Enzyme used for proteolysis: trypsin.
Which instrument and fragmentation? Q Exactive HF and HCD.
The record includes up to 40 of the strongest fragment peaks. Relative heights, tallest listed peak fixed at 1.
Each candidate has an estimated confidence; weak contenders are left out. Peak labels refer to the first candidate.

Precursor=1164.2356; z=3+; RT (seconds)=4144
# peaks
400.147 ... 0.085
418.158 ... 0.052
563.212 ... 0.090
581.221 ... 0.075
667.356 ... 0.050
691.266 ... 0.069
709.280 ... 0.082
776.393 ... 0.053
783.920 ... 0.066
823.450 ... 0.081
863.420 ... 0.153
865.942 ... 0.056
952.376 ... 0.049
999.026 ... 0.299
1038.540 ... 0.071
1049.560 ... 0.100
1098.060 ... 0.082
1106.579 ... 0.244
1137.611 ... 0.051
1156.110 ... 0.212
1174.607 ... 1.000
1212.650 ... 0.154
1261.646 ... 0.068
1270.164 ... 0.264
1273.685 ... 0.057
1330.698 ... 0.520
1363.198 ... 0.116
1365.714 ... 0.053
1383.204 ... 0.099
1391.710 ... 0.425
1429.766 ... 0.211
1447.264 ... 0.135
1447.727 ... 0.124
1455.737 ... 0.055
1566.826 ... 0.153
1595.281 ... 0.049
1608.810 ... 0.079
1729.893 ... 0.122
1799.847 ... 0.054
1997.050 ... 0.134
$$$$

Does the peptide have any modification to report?
No modification to report.

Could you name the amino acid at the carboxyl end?
Arginine [R].

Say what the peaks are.
400.147 b5-H2O+, 418.158 b5+, 563.212 b6-H2O+, 581.221 b6+, 667.356 internal PAVYHV, 691.266 b7-H2O+, 709.280 b7+, 776.393 y8+, 783.920 y16++, 863.420 y9+, 952.376 b9+, 999.026 y20++, 1049.560 y21++, 1098.060 y22-NH3++, 1106.579 y22++, 1156.110 y23++, 1174.607 y12+, 1212.650 y24++, 1261.646 y25-NH3++, 1270.164 y25++, 1273.685 y13+, 1330.698 y14+, 1363.198 y26++, 1383.204 y27-NH3++, 1391.710 y27++, 1429.766 y15+, 1455.737 y28++, 1566.826 y16+, 1729.893 y17+, 1997.050 y20+

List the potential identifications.
GSASDYQGWDLVNTPAVYHVGVPTISGTGAEVSR [very strong, 99%]

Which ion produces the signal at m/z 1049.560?
m/z 1049.560 is labelled y21++, which refers to the last 21 residues (TPAVYHVGVPTISGTGAEVSR), charge 2+.

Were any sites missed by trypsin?
Zero.

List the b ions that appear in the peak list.
b5, b6, b7 and b9.